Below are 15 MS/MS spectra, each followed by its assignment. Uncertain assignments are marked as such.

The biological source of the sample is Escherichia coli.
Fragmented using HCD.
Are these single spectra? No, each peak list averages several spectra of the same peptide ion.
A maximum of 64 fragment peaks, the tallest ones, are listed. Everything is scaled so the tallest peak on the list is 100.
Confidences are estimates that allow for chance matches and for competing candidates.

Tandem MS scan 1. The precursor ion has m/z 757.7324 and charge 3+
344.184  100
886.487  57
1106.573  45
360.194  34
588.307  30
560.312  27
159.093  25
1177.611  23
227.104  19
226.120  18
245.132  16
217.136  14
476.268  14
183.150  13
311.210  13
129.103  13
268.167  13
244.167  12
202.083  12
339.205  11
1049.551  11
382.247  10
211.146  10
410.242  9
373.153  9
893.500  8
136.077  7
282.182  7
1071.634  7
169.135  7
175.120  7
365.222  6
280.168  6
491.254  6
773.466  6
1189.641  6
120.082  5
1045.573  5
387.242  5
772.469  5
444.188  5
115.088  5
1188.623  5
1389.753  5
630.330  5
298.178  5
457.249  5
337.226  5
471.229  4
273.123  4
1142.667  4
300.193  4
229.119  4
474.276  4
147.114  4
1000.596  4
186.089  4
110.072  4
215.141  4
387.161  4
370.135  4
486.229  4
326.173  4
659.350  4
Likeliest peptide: SNAN(deam)VPVTVTVALADDLTGREK
Match probability: 60%
Other candidates: another sequence or form [40%]
Labelled peaks:
245.132,a3
129.103,y1-H2O
202.083,b2
1189.641,y11 iso1
1188.623,y11
273.123,b3
147.114,y1
370.135,b4-H2O

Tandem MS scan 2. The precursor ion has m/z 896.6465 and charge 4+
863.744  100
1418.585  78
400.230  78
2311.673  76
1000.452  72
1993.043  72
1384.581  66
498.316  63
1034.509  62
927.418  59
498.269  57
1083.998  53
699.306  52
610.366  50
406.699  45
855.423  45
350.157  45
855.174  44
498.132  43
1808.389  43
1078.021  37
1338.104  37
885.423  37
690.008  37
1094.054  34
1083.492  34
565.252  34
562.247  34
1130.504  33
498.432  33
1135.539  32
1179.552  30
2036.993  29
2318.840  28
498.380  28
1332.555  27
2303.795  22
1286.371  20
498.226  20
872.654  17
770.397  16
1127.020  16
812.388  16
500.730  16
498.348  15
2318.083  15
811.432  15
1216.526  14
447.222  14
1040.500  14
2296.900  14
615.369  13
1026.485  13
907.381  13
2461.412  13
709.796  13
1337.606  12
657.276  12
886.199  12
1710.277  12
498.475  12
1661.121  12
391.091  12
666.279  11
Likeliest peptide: SGVRPLC(cam)DDESDSPQAITRDYT(ph)LDIHDENGK
Match probability: 75%
Other candidates: SGVRPLC(cam)DDESDSPQAIT(ph)RDYTLDIHDENGK [25%]
Source protein: Aerobic glycerol-3-phosphate dehydrogenase (glpD, P13035)
Labelled peaks for the leading candidate:
1418.585,b13
400.230,b4
1000.452,b9
1384.581,y11
927.418,y8
1083.998,y18²⁺ iso1
699.306,y6
610.366,b6
406.699,y7²⁺
350.157,y6²⁺
1078.021,y19-H3PO4²⁺
1338.104,b24-H3PO4²⁺ iso1
885.423,b8
1083.492,y18²⁺
565.252,b10²⁺
562.247,y5
1135.539,y20-H3PO4²⁺
770.397,b7
1127.020,y19²⁺
812.388,y7
500.730,b9²⁺
1216.526,b11
447.222,y4
1040.500,y9
709.796,b13²⁺
1337.606,b24-H3PO4²⁺
657.276,b12-H2O²⁺
391.091,int(C(cam)DD)
666.279,b12²⁺

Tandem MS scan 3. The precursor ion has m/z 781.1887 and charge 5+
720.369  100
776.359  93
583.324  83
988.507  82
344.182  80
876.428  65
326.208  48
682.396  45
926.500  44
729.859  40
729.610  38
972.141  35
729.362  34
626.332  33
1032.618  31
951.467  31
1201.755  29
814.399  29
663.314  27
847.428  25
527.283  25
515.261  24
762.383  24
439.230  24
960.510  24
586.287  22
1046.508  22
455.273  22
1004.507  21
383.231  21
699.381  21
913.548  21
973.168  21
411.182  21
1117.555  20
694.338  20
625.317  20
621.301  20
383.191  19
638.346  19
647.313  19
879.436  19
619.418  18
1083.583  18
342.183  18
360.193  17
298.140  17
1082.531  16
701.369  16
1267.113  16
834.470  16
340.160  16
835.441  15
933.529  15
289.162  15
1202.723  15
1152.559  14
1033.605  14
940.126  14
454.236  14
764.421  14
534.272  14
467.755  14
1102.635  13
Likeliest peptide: RFVDEEVLPGVELDAAAFWHNVDEIVHDLAPENR
Match probability: 90%
Explained intensity: 27%; Order not fixed by the main ion series: R1-E5, V7-L8, P9-D14, A16-W19, H20-V26, P31-E32, N33-R34
Labelled peaks:
776.359,b6
988.507,b8
972.141,y26³⁺
951.467,y8
814.399,y7
515.261,y4
960.510,a8
586.287,y5
699.381,y6
383.191,int(PGVE)
647.313,b5
879.436,y15²⁺
298.140,int(APE)
835.441,b15²⁺
289.162,y2
1152.559,y20²⁺
534.272,b9-H2O²⁺

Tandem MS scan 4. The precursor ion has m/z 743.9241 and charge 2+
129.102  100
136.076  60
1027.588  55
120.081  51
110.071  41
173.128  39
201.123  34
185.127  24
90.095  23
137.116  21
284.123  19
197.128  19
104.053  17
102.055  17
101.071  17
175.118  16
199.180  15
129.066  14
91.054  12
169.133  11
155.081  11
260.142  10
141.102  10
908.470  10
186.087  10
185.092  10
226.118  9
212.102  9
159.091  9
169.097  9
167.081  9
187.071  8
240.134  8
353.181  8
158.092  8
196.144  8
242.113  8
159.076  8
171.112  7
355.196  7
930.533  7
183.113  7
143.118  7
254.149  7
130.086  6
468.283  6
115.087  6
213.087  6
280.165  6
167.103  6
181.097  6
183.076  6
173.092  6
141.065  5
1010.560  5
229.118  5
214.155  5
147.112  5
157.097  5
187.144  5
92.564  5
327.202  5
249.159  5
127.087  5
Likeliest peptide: SLMKPGSLLINASR
Match probability: 90%
Explained intensity: 23%; Source protein: D-3-phosphoglycerate dehydrogenase (serA, P0A9T0); Order not fixed by the main ion series: S1-L2, M3-K4, G6-S13
Labelled peaks:
1027.588,y10
173.128,a2
201.123,b2
104.053,immonium M
175.118,y1
158.092,y1-NH3
242.113,int(PGS)
355.196,int(PGSL)
930.533,y9
183.113,b2-H2O
468.283,int(PGSLL)
1010.560,y10-NH3

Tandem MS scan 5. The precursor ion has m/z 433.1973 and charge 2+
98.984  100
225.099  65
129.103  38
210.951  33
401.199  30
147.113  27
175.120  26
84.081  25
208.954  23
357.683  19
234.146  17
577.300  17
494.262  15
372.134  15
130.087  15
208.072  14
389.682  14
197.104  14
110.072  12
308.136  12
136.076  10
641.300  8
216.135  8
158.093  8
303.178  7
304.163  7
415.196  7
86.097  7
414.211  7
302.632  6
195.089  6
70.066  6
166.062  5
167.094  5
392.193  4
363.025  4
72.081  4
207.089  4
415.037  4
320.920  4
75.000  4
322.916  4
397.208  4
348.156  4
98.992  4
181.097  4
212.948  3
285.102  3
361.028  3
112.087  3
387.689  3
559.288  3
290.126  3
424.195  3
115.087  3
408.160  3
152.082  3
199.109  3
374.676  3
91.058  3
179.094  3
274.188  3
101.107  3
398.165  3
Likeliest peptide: SHM(ox)PYSK
Match probability: 99%
Explained intensity: 53%; Source protein: Cytidine deaminase (cdd, P0ABF6); Order not fixed by the main ion series: none
Labelled peaks:
225.099,b2
129.103,y1-H2O
401.199,parent-CH4SO²⁺
147.113,y1
84.081,immonium K-NH3
357.683,y6-CH4SO²⁺
234.146,y2
577.300,y5-CH4SO
494.262,y4
372.134,b3
130.087,y1-NH3
389.682,y6²⁺
197.104,a2
110.072,immonium H
308.136,b3-CH4SO
136.076,immonium Y
641.300,y5
216.135,y2-H2O
70.066,immonium P
207.089,b2-H2O
397.208,y3
348.156,int(PYS)
424.195,parent-H2O²⁺
408.160,int(M(ox)PY)
101.107,immonium K

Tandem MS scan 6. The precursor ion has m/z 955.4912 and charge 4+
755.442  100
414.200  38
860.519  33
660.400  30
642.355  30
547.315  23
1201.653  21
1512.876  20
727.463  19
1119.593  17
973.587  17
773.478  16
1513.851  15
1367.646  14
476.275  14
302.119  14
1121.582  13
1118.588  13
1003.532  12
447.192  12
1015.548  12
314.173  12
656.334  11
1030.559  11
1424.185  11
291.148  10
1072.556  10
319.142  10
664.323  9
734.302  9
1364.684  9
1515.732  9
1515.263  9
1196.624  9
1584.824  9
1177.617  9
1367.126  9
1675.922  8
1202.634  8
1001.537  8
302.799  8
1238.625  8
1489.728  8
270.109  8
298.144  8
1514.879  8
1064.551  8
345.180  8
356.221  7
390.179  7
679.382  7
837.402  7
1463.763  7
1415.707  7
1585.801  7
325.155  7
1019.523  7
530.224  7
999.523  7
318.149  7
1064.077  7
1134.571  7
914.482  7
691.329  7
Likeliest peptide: RLWWIPYGETADQGAYVHYPVDDLLSILALESK
Match probability: 90%
Explained intensity: 50%; Source protein: 4-alpha-glucanotransferase (malQ, P15977); Order not fixed by the main ion series: R1-W4, P6-Y7, T10-G14, A15-H18, P20-D23, L30-K33
Labelled peaks:
755.442,b5
860.519,y8
660.400,y6
642.355,b4
547.315,y5
1201.653,b9
1512.876,y14
973.587,y9
773.478,y7
1367.646,b23²⁺ iso1
476.275,y4
447.192,int(PYGE)
1015.548,b7
314.173,int(ALE)
1072.556,b8
1515.263,b26-NH3²⁺
1367.126,b23²⁺
1675.922,y15
1064.551,y19-H2O²⁺
345.180,y3-H2O
837.402,b14²⁺
318.149,int(PYG)

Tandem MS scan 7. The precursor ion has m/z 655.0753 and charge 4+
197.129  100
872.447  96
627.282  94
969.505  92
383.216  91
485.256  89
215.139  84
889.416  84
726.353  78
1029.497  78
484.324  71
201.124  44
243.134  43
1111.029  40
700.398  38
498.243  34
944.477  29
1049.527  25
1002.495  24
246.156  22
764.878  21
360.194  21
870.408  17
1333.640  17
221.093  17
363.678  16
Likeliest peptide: SLPVYGN(deam)GQQIRDWLYVEDHAR
Match probability: 90%
Explained intensity: 54%; Source protein: dTDP-glucose 4,6-dehydratase 2 (rffG, P27830); Order not fixed by the main ion series: S1-L2, P3-V4, G6-W14, A21-R22
Labelled peaks:
197.129,int(PV)
627.282,y5
383.216,y3
889.416,y7
726.353,y6
1029.497,y17²⁺
201.124,b2
1111.029,y18²⁺
498.243,y4
1002.495,y8
246.156,y2
360.194,int(PVY)
221.093,int(YG)
363.678,y6²⁺

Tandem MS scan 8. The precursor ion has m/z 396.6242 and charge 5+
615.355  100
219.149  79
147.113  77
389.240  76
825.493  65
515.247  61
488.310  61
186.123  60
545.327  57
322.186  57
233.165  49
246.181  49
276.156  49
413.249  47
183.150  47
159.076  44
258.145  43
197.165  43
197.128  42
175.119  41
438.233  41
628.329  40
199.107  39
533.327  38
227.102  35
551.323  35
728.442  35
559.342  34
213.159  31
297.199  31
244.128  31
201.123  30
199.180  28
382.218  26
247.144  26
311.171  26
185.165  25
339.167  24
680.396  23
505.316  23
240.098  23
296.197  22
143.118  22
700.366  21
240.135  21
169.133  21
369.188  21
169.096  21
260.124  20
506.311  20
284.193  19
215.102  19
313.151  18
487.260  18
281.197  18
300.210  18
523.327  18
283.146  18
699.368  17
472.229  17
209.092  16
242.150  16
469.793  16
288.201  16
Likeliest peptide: SATPEQELGKLPLGSRPAK
Match probability: 90%
Explained intensity: 24%; Source protein: Phosphoenolpyruvate carboxylase (ppc, P00864); Order not fixed by the main ion series: S1-A2, P4-K10, G14-A18
Labelled peaks:
615.355,y6
147.113,y1
825.493,y8
413.249,y8²⁺
159.076,b2
258.145,int(LGS)
728.442,y7
201.123,y2-NH3
339.167,b4-H2O
240.135,int(LGS-H2O)
260.124,b3
469.793,y9²⁺

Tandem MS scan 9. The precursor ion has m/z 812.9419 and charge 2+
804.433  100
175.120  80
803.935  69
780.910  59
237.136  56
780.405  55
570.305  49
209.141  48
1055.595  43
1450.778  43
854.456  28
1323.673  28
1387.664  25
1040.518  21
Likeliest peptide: RLGQDAAPEKLGVDR
Match probability: 60%
Other candidates: another sequence or form [40%]
Labelled peaks:
804.433,parent-NH3²⁺
175.120,y1
803.935,parent-H2O²⁺
570.305,b5
1055.595,y10
1450.778,b14

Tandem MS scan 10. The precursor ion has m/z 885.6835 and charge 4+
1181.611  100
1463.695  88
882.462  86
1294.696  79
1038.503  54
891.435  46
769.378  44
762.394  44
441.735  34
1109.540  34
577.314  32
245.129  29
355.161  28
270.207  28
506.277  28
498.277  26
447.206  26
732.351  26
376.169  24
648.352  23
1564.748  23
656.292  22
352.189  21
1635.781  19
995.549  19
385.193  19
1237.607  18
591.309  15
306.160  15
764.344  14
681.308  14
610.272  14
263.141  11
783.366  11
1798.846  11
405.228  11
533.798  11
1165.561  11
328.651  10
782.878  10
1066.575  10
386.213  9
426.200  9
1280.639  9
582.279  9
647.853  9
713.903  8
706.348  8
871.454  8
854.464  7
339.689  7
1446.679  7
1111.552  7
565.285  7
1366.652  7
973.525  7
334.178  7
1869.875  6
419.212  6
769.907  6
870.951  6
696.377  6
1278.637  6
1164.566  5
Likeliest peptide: RGAPNC(cam)LLLADLPFMAYATPEQ(deam)AFENAATVMR
Match probability: 99%
Explained intensity: 69%; Source protein: 3-methyl-2-oxobutanoate hydroxymethyltransferase (panB, P31057); Order not fixed by the main ion series: R1-C6, M15-A16, Y17-A18, T19-Q22, M31-R32
Labelled peaks:
1181.611,b11
882.462,b8
1294.696,b12
1038.503,y9
891.435,y8
769.378,b7
762.394,y7
441.735,b8²⁺
1109.540,y10
577.314,y5
245.129,y4-NH3²⁺
506.277,y4
498.277,b9²⁺
447.206,int(PFMA)
376.169,int(PFM)
648.352,y6
656.292,b6
995.549,b9
385.193,b7²⁺
591.309,b11²⁺
306.160,y2
681.308,int(PFMAYA)
610.272,int(PFMAY)
783.366,y14²⁺
405.228,y3
533.798,b10²⁺
328.651,b6²⁺
1066.575,b10
647.853,b12²⁺
871.454,b16²⁺ iso1
854.464,a8
1446.679,b26²⁺
769.907,b14²⁺
870.951,b16²⁺
696.377,b13²⁺

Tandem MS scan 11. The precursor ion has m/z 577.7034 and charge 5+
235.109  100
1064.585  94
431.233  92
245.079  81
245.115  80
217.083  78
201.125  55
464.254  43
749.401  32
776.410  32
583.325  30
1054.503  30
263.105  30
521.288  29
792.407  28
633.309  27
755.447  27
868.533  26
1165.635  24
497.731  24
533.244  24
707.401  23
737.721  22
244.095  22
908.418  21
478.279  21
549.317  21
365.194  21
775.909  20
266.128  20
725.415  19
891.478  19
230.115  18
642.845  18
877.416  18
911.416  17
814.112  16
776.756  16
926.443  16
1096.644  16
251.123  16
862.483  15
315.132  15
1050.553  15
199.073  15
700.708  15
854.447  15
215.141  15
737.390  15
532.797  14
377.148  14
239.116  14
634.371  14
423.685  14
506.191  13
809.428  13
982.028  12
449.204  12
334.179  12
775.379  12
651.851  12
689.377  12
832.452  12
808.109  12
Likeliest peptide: SLDELVQHADILTFHTPLFKDGPYK
Match probability: 99%
Explained intensity: 29%; Order not fixed by the main ion series: S1-L2, D3-E4, V6-Q7, A9-I11, T13-F14, P17-L18, F19-D21, G22-K25
Labelled peaks:
1064.585,y9
201.125,b2
464.254,y4
776.410,y20³⁺
583.325,y10²⁺
1165.635,y10
478.279,int(LVQH)
365.194,int(VQH)
775.909,y13²⁺
642.845,y11-H2O²⁺
814.112,y21³⁺
776.756,y20³⁺ iso1
1050.553,y18²⁺
700.708,y18³⁺
854.447,y7
532.797,y9²⁺
982.028,y17²⁺
651.851,y11²⁺
832.452,y14²⁺

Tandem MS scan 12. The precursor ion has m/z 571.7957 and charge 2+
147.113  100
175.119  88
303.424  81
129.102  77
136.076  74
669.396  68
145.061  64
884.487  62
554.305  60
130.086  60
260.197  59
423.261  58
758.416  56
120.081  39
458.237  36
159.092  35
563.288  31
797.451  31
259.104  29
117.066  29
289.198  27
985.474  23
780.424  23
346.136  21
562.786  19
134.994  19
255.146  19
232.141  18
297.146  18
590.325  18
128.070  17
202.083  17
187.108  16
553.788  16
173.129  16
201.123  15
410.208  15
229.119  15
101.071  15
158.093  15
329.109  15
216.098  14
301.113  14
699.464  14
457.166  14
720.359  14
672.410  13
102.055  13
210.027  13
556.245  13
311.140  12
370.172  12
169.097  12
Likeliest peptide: SGNSQVFYLK
Match probability: 99%
Explained intensity: 57%; Order not fixed by the main ion series: S1-G2, V6-F7
Labelled peaks:
147.113,y1
129.102,y1-H2O
136.076,immonium Y
669.396,y5
145.061,b2
884.487,y7
130.086,y1-NH3
260.197,y2
423.261,y3
120.081,immonium F
563.288,parent-NH3²⁺
797.451,y6
259.104,b3
117.066,a2
780.424,y6-NH3
346.136,b4
562.786,parent-H2O²⁺
202.083,int(NS)
410.208,int(VFY)
101.071,immonium Q
329.109,b4-NH3
216.098,int(SQ)
457.166,b5-NH3
311.140,int(FY)

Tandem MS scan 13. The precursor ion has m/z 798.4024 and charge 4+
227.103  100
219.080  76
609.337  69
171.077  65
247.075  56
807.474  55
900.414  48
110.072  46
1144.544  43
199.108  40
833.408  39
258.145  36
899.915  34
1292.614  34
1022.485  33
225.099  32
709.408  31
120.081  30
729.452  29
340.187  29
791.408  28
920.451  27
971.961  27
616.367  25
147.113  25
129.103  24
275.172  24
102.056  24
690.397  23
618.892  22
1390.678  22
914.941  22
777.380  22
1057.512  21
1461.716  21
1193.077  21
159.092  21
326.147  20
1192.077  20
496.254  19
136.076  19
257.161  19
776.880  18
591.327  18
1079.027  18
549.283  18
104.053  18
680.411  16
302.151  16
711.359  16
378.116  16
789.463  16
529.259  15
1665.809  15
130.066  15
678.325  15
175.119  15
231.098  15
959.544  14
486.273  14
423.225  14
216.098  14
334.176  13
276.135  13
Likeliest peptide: SHTIGLVVPEITN(deam)YGFAVFSHELETLC(cam)R
Match probability: 99%
Explained intensity: 42%; Order not fixed by the main ion series: S1-H2, I4-G5, P9-N13, G15-F16, V18-F19, T25-C27
Labelled peaks:
609.337,b6
807.474,b8
110.072,immonium H
1144.544,y9
833.408,y14²⁺
225.099,b2
120.081,immonium F
340.187,int(PEI)
791.408,y6
920.451,y7
102.056,immonium E
690.397,b7-H2O
1390.678,y11
914.941,y15²⁺
1057.512,y8
1461.716,y12
326.147,b3
1192.077,b22-NH3²⁺
496.254,b5
136.076,immonium Y
591.327,b6-H2O
549.283,y4
789.463,b8-H2O
529.259,y8²⁺
1665.809,y14
678.325,y5
175.119,y1
334.176,int(VFS)
276.135,int(GFA)

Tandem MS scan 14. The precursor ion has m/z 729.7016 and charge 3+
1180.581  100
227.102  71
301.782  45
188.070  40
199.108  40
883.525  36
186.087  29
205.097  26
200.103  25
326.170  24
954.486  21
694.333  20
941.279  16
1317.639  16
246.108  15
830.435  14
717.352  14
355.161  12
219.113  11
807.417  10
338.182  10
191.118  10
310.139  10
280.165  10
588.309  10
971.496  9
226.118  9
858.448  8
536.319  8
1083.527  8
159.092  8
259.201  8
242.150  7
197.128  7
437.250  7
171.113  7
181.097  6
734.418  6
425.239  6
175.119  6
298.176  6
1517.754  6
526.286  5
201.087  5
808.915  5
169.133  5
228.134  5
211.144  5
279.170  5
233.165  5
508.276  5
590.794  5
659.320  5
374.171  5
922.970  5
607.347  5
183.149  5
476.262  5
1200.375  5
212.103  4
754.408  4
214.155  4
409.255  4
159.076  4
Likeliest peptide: SGTPEVVSLHPEFISMFGPR
Match probability: 99%
Explained intensity: 34%; Source protein: Zinc import ATP-binding protein ZnuC (znuC, P0A9X1); Order not fixed by the main ion series: S1-T3, S8-L9, S15-M16, F17-P19
Labelled peaks:
1180.581,y10
326.170,int(PEV)
954.486,y8
694.333,y6
1317.639,y11
246.108,b3
807.417,y7
338.182,int(SLH)
971.496,y17²⁺
858.448,y15²⁺
1083.527,y9
437.250,int(VSLH)
425.239,int(PEVV)
175.119,y1
1517.754,y13
808.915,y14²⁺
590.794,y10²⁺
659.320,y11²⁺
374.171,int(PEF)
922.970,y16²⁺
476.262,y4

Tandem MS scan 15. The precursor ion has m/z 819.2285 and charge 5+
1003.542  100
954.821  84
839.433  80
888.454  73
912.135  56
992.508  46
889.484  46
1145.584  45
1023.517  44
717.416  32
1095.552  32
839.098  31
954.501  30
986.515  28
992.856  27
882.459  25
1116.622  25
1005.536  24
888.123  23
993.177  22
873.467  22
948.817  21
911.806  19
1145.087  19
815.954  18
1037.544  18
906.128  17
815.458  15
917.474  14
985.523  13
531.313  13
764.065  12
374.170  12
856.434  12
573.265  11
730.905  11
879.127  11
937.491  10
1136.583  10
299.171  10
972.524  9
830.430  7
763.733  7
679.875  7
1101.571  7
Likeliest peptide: SIRPDIIVN(deam)AAAHTAVDKAESEPEFAQ(deam)LINATSVEAIAK
Match probability: 60%
Other candidates: SIRPDIIVN(deam)AAAHTAVDKAESEPEFAQLIN(deam)ATSVEAIAK [30%]
Source protein: dTDP-4-dehydrorhamnose reductase (rfbD, P37760)
Labelled peaks for the leading candidate:
1003.542,y10
839.433,b24³⁺
888.454,b25³⁺
912.135,b26³⁺
889.484,y9
1145.584,b22²⁺
717.416,y7
986.515,y10-NH3
992.856,b28³⁺
1116.622,y11
993.177,b28³⁺ iso1
873.467,b17²⁺
911.806,y26³⁺
815.954,b16²⁺
1037.544,b20²⁺
985.523,y10-H2O
531.313,y5
764.065,b22³⁺
374.170,int(PEF)
730.905,b14²⁺
937.491,b18²⁺
1136.583,b22-H2O²⁺
299.171,int(INA)
679.875,y13²⁺
1101.571,y21-NH3²⁺